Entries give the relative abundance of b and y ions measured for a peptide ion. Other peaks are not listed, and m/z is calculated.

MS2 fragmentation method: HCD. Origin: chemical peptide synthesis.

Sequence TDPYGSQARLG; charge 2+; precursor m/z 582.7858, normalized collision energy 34
189.123 1 y2
217.082 13 b2
314.135 3 b3
345.224 4 y3
416.262 7 y4
426.222 4 y8++
474.749 86 y9++
477.198 1 b4
532.262 2 y10++
534.219 1 b5
544.320 8 y5
631.352 14 y6
688.374 100 y7
851.437 63 y8
948.490 37 y9
1063.517 1 y10

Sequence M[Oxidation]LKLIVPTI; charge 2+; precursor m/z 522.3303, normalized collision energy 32
132.102 18 y1
233.150 19 y2
261.127 9 b2
308.199 1 b5++
330.202 74 y3
357.733 1 b6++
389.222 8 b3
406.259 2 b7++
429.271 4 y4
456.783 2 b8++
502.306 20 b4
615.390 40 b5
714.458 100 b6
783.534 1 y7
912.559 7 b8

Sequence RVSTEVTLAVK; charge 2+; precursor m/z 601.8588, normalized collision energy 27
147.113 45 y1
246.181 34 y2
256.177 1 b2
317.218 18 y3
343.209 1 b3
387.211 14 b7++
430.302 6 y4
443.753 24 b8++
444.257 8 b4
479.272 32 b9++
528.806 4 b10++
531.350 5 y5
573.299 8 b5
630.419 4 y6
672.367 13 b6
773.415 35 b7
860.509 1 y8
886.499 32 b8
947.541 1 y9
957.536 100 b9
1046.609 5 y10
1056.605 66 b10

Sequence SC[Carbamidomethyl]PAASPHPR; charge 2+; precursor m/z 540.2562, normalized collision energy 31
248.070 31 b2
272.172 4 y2
416.725 100 y8++
506.283 13 y4
593.315 15 y5
664.353 18 y6
735.390 12 y7
832.442 88 y8

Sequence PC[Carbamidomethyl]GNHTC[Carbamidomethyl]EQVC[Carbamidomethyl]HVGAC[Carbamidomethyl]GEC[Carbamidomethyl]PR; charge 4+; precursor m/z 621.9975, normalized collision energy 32
175.119 5 y1
258.091 9 b2
272.172 8 y2
283.611 16 b5++
334.134 12 b6++
389.652 8 y6++
414.150 4 b7++
425.171 3 y7++
429.155 6 b4
432.202 12 y3
478.671 5 b8++
494.189 23 b12+++
503.216 5 y9++
527.211 6 b13+++
542.700 27 b9++
546.219 8 b14+++
561.245 5 y4
566.214 12 b5
569.898 5 b15+++
571.745 7 y10++
592.235 14 b10++
618.266 47 y5
640.592 3 y16+++
651.760 6 y11++
667.262 3 b6
672.250 16 b11++
686.278 4 y17+++
701.295 20 y12++
740.779 6 b12++
743.300 12 y19+++
765.324 4 y13++
778.297 19 y6
796.643 26 y20+++
829.845 7 y14++
849.334 13 y7
854.343 5 b15++
906.356 100 y8
909.861 15 y15++
960.384 7 y16++
1005.424 20 y9
1084.393 4 b9
1142.483 6 y10
1183.462 4 b10
1302.514 5 y11
1343.493 3 b11

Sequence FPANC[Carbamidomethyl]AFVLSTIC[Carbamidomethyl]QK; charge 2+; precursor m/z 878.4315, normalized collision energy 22
147.113 10 y1
245.128 23 b2
275.171 9 y2
316.166 10 b3
430.208 19 b4
435.202 55 y3
548.286 11 y4
548.297 11 y9++
590.239 22 b5
649.334 23 y5
661.276 29 b6
736.366 64 y6
756.371 7 y13++
804.897 100 y14++
808.345 26 b7
849.450 69 y7
907.413 35 b8
948.518 45 y8
1020.497 29 b9
1095.587 48 y9
1166.624 42 y10
1326.654 22 y11
1440.697 23 y12
1511.734 27 y13

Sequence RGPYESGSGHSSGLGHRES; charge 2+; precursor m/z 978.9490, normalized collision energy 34
214.130 16 b2
391.194 14 y3
528.253 21 y4
585.274 12 y5
603.289 45 b5
715.326 10 b15++
783.856 17 b16++
861.906 42 b17++
872.388 12 y17++
900.898 28 y18++
926.428 100 b18++
929.444 13 y9
1028.454 14 b10
1354.609 38 y14
1429.646 20 b15
1800.790 15 y18

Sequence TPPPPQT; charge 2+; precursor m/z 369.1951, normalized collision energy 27
120.066 64 y1
199.108 40 b2
296.160 53 b3
345.177 7 y3
393.213 100 b4
442.230 12 y4
490.266 25 b5
539.282 11 y5
618.325 6 b6

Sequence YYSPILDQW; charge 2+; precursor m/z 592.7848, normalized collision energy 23
205.097 100 y1
327.134 29 b2
333.156 31 y2
414.166 44 b3
448.183 48 y3
561.267 43 y4
624.303 56 b5
737.387 85 b6
771.404 40 y6
852.414 26 b7
858.436 30 y7
980.472 70 b8

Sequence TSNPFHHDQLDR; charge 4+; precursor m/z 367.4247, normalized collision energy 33
175.119 100 y1
189.087 8 b2
290.146 42 y2
388.856 19 y9+++
392.191 61 y6++
403.230 34 y3
460.720 79 y7++
531.289 57 y4
534.255 18 y8++
582.781 20 y9++
646.315 67 y5
783.374 93 y6
920.433 19 y7
1067.502 4 y8

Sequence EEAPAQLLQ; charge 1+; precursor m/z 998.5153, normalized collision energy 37
147.076 100 y1
259.092 57 b2
260.160 62 y2
330.130 51 b3
373.245 10 y3
427.182 17 b4
498.219 20 b5
626.278 19 b6
669.393 13 y6
739.362 14 b7

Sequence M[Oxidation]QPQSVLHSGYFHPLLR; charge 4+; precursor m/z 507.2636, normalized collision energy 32
175.119 12 y1
249.674 34 y4++
276.101 25 b2
288.203 8 y2
318.203 9 y5++
391.737 3 y6++
401.287 12 y3
409.552 9 y10+++
447.247 4 y11+++
473.269 2 y7++
498.340 100 y4
501.213 1 b4
501.780 5 y8++
509.281 8 y13+++
541.258 2 b10++
545.296 24 y9++
551.967 3 y14+++
584.318 44 y15+++
588.245 2 b5
613.825 29 y10++
622.790 1 b11++
635.399 14 y5
670.367 10 y11++
687.313 1 b6
719.901 3 y12++
763.417 20 y13++
782.467 8 y6
800.397 2 b7
827.447 5 y14++
945.531 3 y7
1002.552 9 y8
1081.510 1 b10
1089.584 13 y9
1226.643 3 y10
1339.727 1 y11

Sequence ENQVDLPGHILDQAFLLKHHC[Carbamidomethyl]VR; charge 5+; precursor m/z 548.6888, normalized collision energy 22
244.093 10 b2
286.142 4 y4++
317.176 2 y7+++
354.672 4 y5++
354.871 3 y8+++
372.151 7 b3
403.894 10 y9+++
418.719 2 y6++
427.573 3 y10+++
471.220 5 b4
475.261 12 y7++
508.602 3 y12+++
531.803 27 y8++
546.296 8 y13+++
583.991 3 y14+++
586.247 6 b5
605.337 38 y9++
640.856 13 y10++
648.684 4 y16+++
666.333 5 b12++
681.035 100 y17+++
718.730 9 y18+++
730.362 7 b13++
757.072 13 y19+++
765.881 5 b14++